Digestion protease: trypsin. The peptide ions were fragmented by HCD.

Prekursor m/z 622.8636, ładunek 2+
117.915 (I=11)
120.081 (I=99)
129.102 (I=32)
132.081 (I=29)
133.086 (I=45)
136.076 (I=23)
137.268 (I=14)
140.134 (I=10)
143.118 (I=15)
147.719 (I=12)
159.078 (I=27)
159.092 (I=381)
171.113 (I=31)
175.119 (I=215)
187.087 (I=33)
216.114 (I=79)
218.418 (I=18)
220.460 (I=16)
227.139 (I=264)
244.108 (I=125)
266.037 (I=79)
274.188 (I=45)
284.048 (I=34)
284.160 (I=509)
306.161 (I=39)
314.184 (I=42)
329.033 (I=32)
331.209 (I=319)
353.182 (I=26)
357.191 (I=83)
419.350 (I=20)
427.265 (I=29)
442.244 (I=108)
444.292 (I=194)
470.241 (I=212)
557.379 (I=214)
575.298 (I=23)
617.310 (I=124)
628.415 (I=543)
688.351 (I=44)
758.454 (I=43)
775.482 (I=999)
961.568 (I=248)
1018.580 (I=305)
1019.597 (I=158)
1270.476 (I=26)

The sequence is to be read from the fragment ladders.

The precursor ion (m/z 622.8636, charge 2+) has a neutral mass of 1243.713 Da.

y-ion ladder, read starting at the C-terminus, from H2O plus a proton (19.018):
y1 175.119: +156.101 = R
y2 274.188: +99.069 = V
y3 331.209: +57.021 = G
y4 444.292: +113.083 = L/I
y5 557.379: +113.087 = L/I
y6 628.415: +71.036 = A
y7 775.482: +147.067 = F
y8 961.568: +186.086 = W
y9 1018.580: +57.012 = G
Between the last y ion and the whole peptide (MH+): 226.14 = a gap that this step does not resolve

The b ions, taken from the N-terminus, build up from a proton (1.007):
b 227.139: +226.132 = a gap that this step does not resolve
b 284.160: +57.021 = G
b 470.241: +186.081 = W
b 617.310: +147.069 = F
b 688.351: +71.041 = A

That gives <gap 226.132>GWFALLGVR; these steps do not settle the rest. Any L could be I.

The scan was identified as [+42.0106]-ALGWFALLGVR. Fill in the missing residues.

226.132: [+42.0106]-AL, 226.132 by calculation
Total: 1243.708 Da calculated, 1243.713 Da from the precursor.

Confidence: almost certain
Annotated peaks: 775.482 y7, 628.415 y6, 284.160 b3, 159.092 imm(W), 331.209 y3, 1018.580 y9, 227.139 b2, 961.568 y8, 175.119 y1, 557.379 y5, 470.241 b4, 444.292 y4, 244.108 internal GW, 617.310 b5, 442.244 a4, 120.081 imm(F), 357.191 internal LGW, 216.114 internal GW-CO, 274.188 y2, 688.351 b6, 758.454 y7-NH3, 314.184 y3-NH3, 171.113 internal LG, 427.265 y4-NH3, 143.118 internal LG-CO